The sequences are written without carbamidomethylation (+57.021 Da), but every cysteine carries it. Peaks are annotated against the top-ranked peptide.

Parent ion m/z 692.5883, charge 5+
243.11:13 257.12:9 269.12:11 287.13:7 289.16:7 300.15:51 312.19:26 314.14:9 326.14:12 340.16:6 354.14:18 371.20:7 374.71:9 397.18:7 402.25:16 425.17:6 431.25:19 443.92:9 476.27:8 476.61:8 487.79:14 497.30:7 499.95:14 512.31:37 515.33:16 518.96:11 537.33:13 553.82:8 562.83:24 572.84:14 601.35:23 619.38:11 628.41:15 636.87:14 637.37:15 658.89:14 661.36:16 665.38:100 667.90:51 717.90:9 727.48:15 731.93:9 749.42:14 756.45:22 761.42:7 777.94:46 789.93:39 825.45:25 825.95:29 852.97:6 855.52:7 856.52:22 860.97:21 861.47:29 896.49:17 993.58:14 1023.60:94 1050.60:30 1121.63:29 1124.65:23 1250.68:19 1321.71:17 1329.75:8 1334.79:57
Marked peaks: 665.38 b14^2+, 777.94 b17^2+, 789.93 y15^2+, 1050.60 y9, 1121.63 y10, 861.47 y17^2+ M+1, 825.95 y16^2+ M+1, 825.45 y16^2+, 601.35 b12^2+, 856.52 y7, 860.97 y17^2+, 1250.68 y11, 431.25 b8^2+, 1321.71 y12, 896.49 y18^2+, 402.25 y3, 515.33 y4, 661.36 y12^2+, 637.37 b13^2+ M+1, 628.41 y5, 727.48 y6, 487.79 b9^2+, 993.58 y8, 636.87 b13^2+, 749.42 b16^2+, 572.84 b11^2+, 499.95 b16^3+, 537.33 b10^2+, 518.96 b17^3+, 269.12 b3-H2O, 717.90 y13^2+, 374.71 b7^2+, 257.12 internal AGAG, 443.92 b14^3+, 1329.75 b14, 476.61 b15^3+ M+1, 476.27 b15^3+, 289.16 y2, 497.30 y8^2+, 761.42 y14^2+, 287.13 b3
Peptide call: SAQKPHVIIVAGAGPAGLAAAGSLAEAGHEVIILNR
Certainty: confident, 99%
Modifications: none
Share of listed intensity explained: 60%
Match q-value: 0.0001
From protein: Putative Ferredoxin-NADP(+) reductase (NITMOv2_2087, A0A0K2GCC5)
Residues: 2-37
Protein's organism: Nitrospira moscoviensis
Order not fixed by the main ion series: S1-Q3, K4-V7, N35-R36
Apparently also in the isolation window: DIAAGGQGAPLTPAVHALLFR, charge 3, m/z 692.38; its peaks: 300.15 b3, 756.45 y6, 855.52 y7, 1023.60 y9, 1124.65 y10, 1334.79 y12

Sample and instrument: The material is from Nitrospira moscoviensis. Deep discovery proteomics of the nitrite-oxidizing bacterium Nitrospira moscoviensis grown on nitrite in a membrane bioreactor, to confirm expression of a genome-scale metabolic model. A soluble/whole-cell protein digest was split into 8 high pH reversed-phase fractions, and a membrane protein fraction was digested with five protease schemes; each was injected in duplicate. Recorded for this sample: run type: fraction series; strain: M-1; genome: NZ_CP011801.1; material: cells; medium: NOB mineral salts medium with nitrite; setting: membrane bioreactor, steady state; extract: soluble protein fraction, high pH reversed-phase fractionated; fraction: high pH fraction 7. Proteins were cut into peptides with trypsin. Instrument of acquisition: Q Exactive.